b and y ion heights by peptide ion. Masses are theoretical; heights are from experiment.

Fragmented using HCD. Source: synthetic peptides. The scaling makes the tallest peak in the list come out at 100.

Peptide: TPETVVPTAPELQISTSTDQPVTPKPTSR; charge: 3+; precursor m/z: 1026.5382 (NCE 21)
1226.140	100 (y23++)
627.335	76 (b6)
528.266	37 (b5)
1275.674	30 (y24++)
429.198	9 (b4)
1091.571	9 (y20++)
328.150	7 (b3)
555.817	7 (y10++)
993.525	7 (b10)
199.108	4 (b2)
685.399	4 (y6)
896.472	4 (b9)
982.568	4 (y9)
1110.627	4 (y10)
1325.208	4 (y25++)
1326.701	4 (y12)
460.251	2 (y4)
1177.614	2 (y22++)
1375.732	2 (y26++)

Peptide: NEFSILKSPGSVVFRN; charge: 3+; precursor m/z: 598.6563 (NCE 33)
875.473	100 (y8)
962.505	87 (y9)
244.093	86 (b2)
535.299	65 (y4)
775.938	49 (y14++)
702.404	44 (y13++)
436.230	42 (y3)
391.161	37 (b3)
438.240	32 (y8++)
545.804	29 (y10++)
602.346	25 (y11++)
778.421	25 (y7)
1090.600	25 (y10)
634.367	16 (y5)
721.399	15 (y6)
658.888	10 (y12++)
481.756	8 (y9++)
1203.684	8 (y11)
289.162	6 (y2)
478.193	6 (b4)
919.488	6 (b8)
133.061	4 (y1)
268.153	4 (y4++)
704.361	3 (b6)
831.454	3 (b15++)
840.459	3 (y15++)
1073.563	3 (b10)
591.277	2 (b5)
832.456	1 (b7)
1160.595	1 (b11)

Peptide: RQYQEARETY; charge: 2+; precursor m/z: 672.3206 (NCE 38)
705.331	100 (b5)
639.310	83 (y5)
776.369	58 (b6)
1059.474	58 (y8)
1187.533	50 (y9)
466.738	42 (b7++)
182.081	33 (y1)
283.129	33 (y2)
531.260	33 (b8++)
576.289	33 (b4)
896.411	33 (y7)
581.784	25 (b9++)
285.167	17 (b2)
448.230	17 (b3)
768.352	17 (y6)

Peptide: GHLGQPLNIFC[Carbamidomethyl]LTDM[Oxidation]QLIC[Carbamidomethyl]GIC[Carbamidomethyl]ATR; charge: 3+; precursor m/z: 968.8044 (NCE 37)
837.371	100 (y7)
950.455	83 (y8)
677.340	52 (y6)
493.252	47 (b5)
507.234	41 (y4)
195.088	39 (b2)
1063.539	39 (y9)
175.119	30 (y1)
930.516	23 (b9)
308.172	22 (b3)
817.432	20 (b8)
1191.597	17 (y10)
1077.584	16 (b10)
347.204	13 (y3)
1237.615	11 (b11)
276.167	9 (y2)
1350.699	9 (b12)
365.193	7 (b4)
539.296	5 (b10++)
703.389	5 (b7)